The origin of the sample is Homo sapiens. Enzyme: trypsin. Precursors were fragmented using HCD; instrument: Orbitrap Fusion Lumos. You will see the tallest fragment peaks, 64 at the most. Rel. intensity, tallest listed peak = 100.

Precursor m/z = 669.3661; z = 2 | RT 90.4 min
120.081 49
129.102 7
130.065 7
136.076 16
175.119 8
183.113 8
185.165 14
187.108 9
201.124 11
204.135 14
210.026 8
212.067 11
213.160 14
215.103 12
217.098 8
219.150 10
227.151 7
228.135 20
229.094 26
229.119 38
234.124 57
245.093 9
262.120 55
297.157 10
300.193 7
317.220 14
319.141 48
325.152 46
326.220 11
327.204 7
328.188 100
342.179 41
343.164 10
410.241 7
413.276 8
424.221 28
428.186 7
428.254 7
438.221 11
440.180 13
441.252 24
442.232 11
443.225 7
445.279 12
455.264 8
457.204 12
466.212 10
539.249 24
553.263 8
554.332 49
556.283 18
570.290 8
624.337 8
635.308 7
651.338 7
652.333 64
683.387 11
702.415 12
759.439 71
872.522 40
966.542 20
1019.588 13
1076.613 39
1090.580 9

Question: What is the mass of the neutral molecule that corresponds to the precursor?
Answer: Multiplying (m/z − 1.00728) by 2 gives a neutral mass of 1336.718 Da.

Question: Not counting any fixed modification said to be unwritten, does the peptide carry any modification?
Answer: No, there is none to report.

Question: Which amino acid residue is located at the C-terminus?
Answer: Lysine [K].

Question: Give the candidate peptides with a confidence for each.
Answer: NFGFIGGSLQIGK
Confidence: 0.99

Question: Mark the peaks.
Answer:
204.135	y2 +GK
317.220	y3 +I
445.279	y4 +Q
702.415	y7 +GSL
759.439	y8 +G
872.522	y9 +I
1019.588	y10 +F
1076.613	y11 +G
262.120	b2 +NF
319.141	b3 +G
466.212	b4 +F
129.102	y1-18
187.108	y2-17
300.193	y3-17
428.254	y4-17
245.093	b2-17
234.124	a2
228.135	internal-IGG
120.081	F immonium

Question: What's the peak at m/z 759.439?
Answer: The peak at m/z 759.439 is assigned to y8, which represents the last 8 residues (GGSLQIGK), charge 1+.